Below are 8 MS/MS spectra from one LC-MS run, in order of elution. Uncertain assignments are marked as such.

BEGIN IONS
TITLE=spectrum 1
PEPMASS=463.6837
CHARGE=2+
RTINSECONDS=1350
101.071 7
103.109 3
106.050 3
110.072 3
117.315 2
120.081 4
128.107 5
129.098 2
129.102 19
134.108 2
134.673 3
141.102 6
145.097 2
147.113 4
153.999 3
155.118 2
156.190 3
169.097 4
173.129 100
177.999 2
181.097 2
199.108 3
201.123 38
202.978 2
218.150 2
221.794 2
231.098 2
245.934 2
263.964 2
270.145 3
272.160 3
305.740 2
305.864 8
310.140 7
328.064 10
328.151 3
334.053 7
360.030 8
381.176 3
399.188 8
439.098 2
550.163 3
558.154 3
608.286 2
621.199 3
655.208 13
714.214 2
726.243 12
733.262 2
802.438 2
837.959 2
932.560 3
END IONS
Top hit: TVAPTEC[+119.0041]S 40%
Precursor neutral mass: 925.353 Da
Ion assignments:
106.050	y1
141.102	internal-AP-CO
169.097	internal-AP
173.129	a2
181.097	internal-PT-H2O
199.108	internal-PT
201.123	b2
231.098	internal-TE
270.145	internal-APT
272.160	b3
310.140	internal-PTE-H2O
328.064	y2
328.151	internal-PTE
399.188	internal-APTE
439.098	y3-H2O
550.163	internal-PTEC[+119.0041]
558.154	y4
655.208	y5
726.243	y6

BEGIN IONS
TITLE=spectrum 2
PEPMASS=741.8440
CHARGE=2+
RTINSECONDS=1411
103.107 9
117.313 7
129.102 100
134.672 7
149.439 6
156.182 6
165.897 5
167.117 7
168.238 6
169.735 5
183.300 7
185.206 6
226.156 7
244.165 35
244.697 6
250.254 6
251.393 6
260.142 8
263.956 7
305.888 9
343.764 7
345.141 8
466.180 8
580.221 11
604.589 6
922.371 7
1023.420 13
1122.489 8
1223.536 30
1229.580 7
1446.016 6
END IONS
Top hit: KMTVTDQVNC[+119.0041]PK 40%
Precursor neutral mass: 1481.673 Da
Ion assignments:
129.102	y1-H2O
226.156	y2-H2O
244.165	y2
260.142	b2
345.141	internal-TDQ
466.180	y3
580.221	y4
922.371	y7
1023.420	y8
1122.489	y9
1223.536	y10

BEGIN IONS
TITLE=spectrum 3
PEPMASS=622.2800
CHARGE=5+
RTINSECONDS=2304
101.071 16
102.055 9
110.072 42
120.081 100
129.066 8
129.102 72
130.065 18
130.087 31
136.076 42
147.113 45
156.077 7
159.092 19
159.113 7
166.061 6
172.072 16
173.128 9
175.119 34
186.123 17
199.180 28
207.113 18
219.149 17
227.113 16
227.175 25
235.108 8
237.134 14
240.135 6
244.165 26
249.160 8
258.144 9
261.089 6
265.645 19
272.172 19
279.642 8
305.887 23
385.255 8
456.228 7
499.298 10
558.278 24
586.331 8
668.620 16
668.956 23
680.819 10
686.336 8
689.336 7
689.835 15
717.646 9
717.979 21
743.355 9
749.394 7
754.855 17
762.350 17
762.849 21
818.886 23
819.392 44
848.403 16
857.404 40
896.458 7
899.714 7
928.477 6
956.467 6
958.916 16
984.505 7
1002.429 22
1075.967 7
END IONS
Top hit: SRWQEGNVFSC[+119.0041]SVMHEALHNHYTQK 40%
Precursor neutral mass: 3106.364 Da
Ion assignments:
101.071	immonium Q
102.055	immonium E
110.072	immonium H
120.081	immonium F
129.102	y1-H2O
130.087	y1-NH3
136.076	immonium Y
147.113	y1
159.092	immonium W
227.113	b2-NH3
258.144	y2-NH3
279.642	b4^2
558.278	b4
668.620	y16^3
668.956	y16^3 isotope
680.819	y11-NH3^2
689.336	y11^2
717.646	y17^3
717.979	y17^3 isotope
754.855	y12^2
958.916	y15^2
1002.429	y16^2
1075.967	y17^2

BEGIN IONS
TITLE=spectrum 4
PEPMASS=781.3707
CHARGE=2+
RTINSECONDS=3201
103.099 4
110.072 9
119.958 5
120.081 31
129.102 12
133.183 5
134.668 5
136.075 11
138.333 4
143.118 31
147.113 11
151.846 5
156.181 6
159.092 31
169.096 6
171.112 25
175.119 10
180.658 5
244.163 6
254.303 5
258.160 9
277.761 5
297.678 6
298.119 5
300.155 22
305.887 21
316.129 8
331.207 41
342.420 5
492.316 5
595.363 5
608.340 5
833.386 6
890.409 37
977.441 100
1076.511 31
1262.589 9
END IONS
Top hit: GLEWVSGVS(fo)WNGSR 45%; or GLEWVSGVSWNGS(fo)R 45%
Precursor neutral mass: 1560.727 Da
Ion assignments for the first candidate:
143.118	a2
159.092	immonium W
171.112	b2
175.119	y1
298.119	internal-EW-H2O
300.155	b3
316.129	internal-EW
833.386	y7
890.409	y8
977.441	y9
1076.511	y10
1262.589	y11

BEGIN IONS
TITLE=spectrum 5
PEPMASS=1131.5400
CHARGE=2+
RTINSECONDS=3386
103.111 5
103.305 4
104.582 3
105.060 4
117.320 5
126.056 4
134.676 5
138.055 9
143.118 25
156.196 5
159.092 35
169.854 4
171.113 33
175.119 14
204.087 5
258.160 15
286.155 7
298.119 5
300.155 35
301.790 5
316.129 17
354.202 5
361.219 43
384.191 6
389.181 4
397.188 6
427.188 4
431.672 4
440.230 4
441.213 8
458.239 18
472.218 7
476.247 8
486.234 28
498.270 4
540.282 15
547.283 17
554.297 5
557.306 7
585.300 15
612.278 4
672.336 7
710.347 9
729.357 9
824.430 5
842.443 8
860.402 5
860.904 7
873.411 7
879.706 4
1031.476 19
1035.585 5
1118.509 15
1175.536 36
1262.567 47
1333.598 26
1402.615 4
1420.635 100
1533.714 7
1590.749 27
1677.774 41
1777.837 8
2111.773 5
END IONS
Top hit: GLEWVSAISGSGGSTYYADS(fo)VK 35%
Precursor neutral mass: 2261.065 Da
Ion assignments:
143.118	a2
159.092	immonium W
171.113	b2
258.160	internal-WV-CO
286.155	internal-WV
298.119	internal-EW-H2O
300.155	b3
316.129	internal-EW
476.247	y4
486.234	b4
547.283	y5
585.300	b5
672.336	b6
710.347	y6
873.411	y7
1118.509	y10
1175.536	y11
1262.567	y12
1590.749	y16
1677.774	y17

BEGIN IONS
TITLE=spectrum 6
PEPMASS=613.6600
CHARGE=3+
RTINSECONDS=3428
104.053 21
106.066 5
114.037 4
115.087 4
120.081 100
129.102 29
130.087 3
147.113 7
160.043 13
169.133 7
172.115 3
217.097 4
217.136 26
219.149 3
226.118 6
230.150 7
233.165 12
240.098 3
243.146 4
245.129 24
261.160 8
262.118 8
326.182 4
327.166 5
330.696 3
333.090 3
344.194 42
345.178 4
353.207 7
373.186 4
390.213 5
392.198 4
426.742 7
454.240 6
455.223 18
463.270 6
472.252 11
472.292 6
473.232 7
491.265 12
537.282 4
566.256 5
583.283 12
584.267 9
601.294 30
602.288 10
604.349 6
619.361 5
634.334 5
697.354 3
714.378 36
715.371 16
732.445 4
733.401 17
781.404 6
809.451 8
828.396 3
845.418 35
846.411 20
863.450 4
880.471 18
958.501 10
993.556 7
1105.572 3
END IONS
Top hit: FNKPFVFLMIEQN(-nh3)TK 70%
Precursor neutral mass: 1837.958 Da
Ion assignments:
104.053	immonium M
120.081	immonium F
129.102	y1-H2O
130.087	y1-NH3
147.113	y1
230.150	y2-H2O
233.165	internal-FL-CO
243.146	internal-NK
245.129	internal-PF
261.160	internal-FL
262.118	b2
327.166	y3-H2O
344.194	internal-PFV
345.178	y3
373.186	b3-NH3
390.213	b3
392.198	internal-FLM
455.223	y4-H2O
472.292	internal-KPFV
473.232	y4
491.265	internal-PFVF
584.267	y5-H2O
604.349	internal-PFVFL
634.334	b5
697.354	y6-H2O
733.401	b6
828.396	y7-H2O
846.411	y7
863.450	b7-NH3
880.471	b7
993.556	b8

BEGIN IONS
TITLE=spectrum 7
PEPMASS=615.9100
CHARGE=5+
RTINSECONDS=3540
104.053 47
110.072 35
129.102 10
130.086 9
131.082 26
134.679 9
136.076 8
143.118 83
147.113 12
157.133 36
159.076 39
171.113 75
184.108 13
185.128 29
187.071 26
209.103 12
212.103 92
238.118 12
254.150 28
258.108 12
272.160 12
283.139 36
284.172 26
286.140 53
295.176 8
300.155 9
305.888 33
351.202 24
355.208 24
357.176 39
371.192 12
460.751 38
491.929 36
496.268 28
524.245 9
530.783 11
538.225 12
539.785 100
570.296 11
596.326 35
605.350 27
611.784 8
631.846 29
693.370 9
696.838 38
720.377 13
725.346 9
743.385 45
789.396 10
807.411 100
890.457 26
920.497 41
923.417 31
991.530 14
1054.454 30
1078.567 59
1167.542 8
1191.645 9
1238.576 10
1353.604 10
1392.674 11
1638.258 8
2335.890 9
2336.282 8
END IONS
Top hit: EVAGTLSPHVETTFSTEPTGLVLSTVMDR isolated at M+1 35%
Precursor neutral mass: 3074.514 Da (M+1 peak)
Ion assignments:
104.053	immonium M
110.072	immonium H
272.160	a3
300.155	b3
357.176	b4
460.751	y8^2
496.268	b10^2
596.326	y11^2
920.497	y8
991.530	b10
1191.645	y11

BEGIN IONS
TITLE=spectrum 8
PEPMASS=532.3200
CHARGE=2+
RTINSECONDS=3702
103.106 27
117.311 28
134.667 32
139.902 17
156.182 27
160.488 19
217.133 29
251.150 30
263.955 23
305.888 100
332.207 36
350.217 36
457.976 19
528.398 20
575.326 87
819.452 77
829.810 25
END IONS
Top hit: HLVPGAPFLL 85%
Modifications: none | Calculated monoisotopic mass: 1062.6226 Da | Error: +2.7 ppm | Explained intensity: 42% | Backbone bonds with an ion: 4 of 9 | Precursor neutral mass: 1062.625 Da
Ion assignments:
251.150	b2
332.207	b3-H2O
350.217	b3
575.326	b6
819.452	b8

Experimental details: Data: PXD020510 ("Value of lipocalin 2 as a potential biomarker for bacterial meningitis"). Sample organism: Homo sapiens. Proteins were cut into peptides with trypsin. Data acquired on Q Exactive HF.